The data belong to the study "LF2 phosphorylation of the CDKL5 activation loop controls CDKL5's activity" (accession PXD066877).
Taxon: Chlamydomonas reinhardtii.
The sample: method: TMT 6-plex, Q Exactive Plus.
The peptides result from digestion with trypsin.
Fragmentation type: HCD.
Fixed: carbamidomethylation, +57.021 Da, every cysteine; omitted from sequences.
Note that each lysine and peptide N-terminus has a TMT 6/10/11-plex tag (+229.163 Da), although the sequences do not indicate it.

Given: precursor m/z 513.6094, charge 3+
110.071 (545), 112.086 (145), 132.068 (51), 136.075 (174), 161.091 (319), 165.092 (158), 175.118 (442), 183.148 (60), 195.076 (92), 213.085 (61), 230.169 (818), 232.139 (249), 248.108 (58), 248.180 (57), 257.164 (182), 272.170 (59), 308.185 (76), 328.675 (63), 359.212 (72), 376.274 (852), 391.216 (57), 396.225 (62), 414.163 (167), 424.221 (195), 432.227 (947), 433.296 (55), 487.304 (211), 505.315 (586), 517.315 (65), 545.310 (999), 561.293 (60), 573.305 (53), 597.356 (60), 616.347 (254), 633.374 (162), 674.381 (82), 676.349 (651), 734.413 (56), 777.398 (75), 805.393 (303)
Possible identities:
1) SDLMETQEK, probability 99%
Mods: only the fixed ones; Chemical formula: C59[13C]8H113N13[15N]2O23S; Calculated monoisotopic mass: 1537.8064 Da; Explained intensity: 62%; Bonds covered: 7 of 8; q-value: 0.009; Observed mass: 1537.806 Da; Residues the ladder does not order: S1-D2
Fragment assignments:
whole tag	230.17
y3-H2O^2	308.19
y1	376.27
b2	432.23
y2-H2O	487.30
y2	505.32
a3	517.32
b3	545.31
y3-NH3	616.35
y3	633.37
b4	676.35
a5	777.40
b5	805.39